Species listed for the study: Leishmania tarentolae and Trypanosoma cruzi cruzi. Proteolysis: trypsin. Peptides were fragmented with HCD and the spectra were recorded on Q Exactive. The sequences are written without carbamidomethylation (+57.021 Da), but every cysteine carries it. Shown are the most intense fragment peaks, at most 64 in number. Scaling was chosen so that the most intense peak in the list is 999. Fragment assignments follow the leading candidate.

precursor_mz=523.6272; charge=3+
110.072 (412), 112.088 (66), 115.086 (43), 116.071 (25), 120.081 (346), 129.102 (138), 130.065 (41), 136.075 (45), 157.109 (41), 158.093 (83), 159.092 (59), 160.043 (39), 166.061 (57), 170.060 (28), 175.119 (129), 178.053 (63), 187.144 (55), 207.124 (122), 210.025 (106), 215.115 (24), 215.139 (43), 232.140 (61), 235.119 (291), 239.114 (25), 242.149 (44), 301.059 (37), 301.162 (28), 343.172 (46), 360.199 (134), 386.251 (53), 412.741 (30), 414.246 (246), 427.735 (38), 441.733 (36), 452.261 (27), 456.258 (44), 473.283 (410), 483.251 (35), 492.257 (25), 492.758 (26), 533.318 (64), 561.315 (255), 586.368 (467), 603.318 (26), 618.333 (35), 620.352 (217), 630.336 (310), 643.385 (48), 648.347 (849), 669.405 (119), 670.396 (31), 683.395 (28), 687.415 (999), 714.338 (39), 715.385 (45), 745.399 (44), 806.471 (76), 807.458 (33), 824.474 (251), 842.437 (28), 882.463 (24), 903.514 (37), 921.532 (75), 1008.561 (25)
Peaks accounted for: [(175.119, "y1"), (232.140, "y2"), (360.199, "y3"), (473.283, "y4"), (586.368, "y5"), (687.415, "y6"), (824.474, "y7"), (412.741, "y7(2+)"), (921.532, "y8"), (1008.561, "y9"), (301.162, "b3"), (414.246, "b4"), (561.315, "b5"), (648.347, "b6"), (745.399, "b7"), (882.463, "b8"), (441.733, "b8(2+)"), (492.257, "b9(2+)"), (157.109, "y1-H2O"), (158.093, "y1-NH3"), (215.115, "y2-NH3"), (343.172, "y3-NH3"), (456.258, "y4-NH3"), (669.405, "y6-H2O"), (806.471, "y7-H2O"), (903.514, "y8-H2O"), (452.261, "y8-H2O(2+)"), (630.336, "b6-H2O"), (483.251, "b9-H2O(2+)"), (386.251, "a4"), (533.318, "a5"), (620.352, "a6"), (187.144, "internal TI-CO"), (207.124, "internal PH-CO"), (215.139, "internal TI"), (235.119, "internal PH"), (239.114, "internal HT"), (242.149, "internal LQ"), (110.072, "immonium H"), (112.088, "immonium R-NH3"), (120.081, "immonium F"), (492.758, "b9(2+) 13C")]
Leading candidate: RGSIFSPHTILQGR
Assignment confidence: 0.99
Other candidates: none
Mods: none | Formula: C69H113N23O19 | Theoretical neutral mass: 1567.8583 Da | Share of listed intensity explained: 87% | Organism: Leishmania tarentolae | Measured neutral mass: 1567.860 Da | Residues the ladder does not order: R1-S3